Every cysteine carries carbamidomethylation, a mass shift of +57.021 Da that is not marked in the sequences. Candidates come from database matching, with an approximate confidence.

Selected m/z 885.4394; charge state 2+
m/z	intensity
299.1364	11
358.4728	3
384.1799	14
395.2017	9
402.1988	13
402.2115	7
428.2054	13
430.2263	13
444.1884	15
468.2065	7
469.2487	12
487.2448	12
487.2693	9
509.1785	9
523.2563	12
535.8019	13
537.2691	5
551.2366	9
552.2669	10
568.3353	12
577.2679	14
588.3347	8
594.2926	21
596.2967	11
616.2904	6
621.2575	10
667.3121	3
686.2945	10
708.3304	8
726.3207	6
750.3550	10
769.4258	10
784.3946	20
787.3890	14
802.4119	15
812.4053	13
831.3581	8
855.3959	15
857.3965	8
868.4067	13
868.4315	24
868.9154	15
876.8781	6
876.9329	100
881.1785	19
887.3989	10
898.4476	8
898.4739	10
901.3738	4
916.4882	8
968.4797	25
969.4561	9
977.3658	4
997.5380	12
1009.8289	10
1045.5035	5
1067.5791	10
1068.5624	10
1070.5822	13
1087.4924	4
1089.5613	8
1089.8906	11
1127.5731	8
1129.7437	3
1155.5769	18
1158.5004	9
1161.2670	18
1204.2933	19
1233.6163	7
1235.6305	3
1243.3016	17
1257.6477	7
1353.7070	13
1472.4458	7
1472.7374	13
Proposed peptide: GELTNTSVIFNGFENK
Confidence: fairly high, 90%
Mods: none
Precursor error: +0.6 ppm
Explained intensity: 30%
Cleavages seen: 6 of 15
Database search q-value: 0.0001
Source protein: non-specific protein-tyrosine kinase (wzc, A5FN22)
Position in protein: 761-776
Measured neutral mass: 1768.864 Da
Matched peaks: 402.1988 [internal NTSV] | 430.2263 [internal LTNT] | 537.2691 [y(4)] | 577.2679 [y(5)-NH3] | 594.2926 [y(5)] | 616.2904 [b(6)] | 686.2945 [b(7)-NH3] | 708.3304 [y(6)] | 784.3946 [b(8)-H2O] | 855.3959 [y(7)] | 876.9329 [p-NH3(2+)] | 898.4476 [b(9)-NH3] | 968.4797 [y(8)] | 1045.5035 [b(10)-NH3] | 1233.6163 [b(12)]

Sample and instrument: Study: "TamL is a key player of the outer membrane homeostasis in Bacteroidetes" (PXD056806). Species of origin: Flavobacterium johnsoniae. Experimental condition: medium: CYE medium. Proteolysis: trypsin. Instrument used: timsTOF Pro.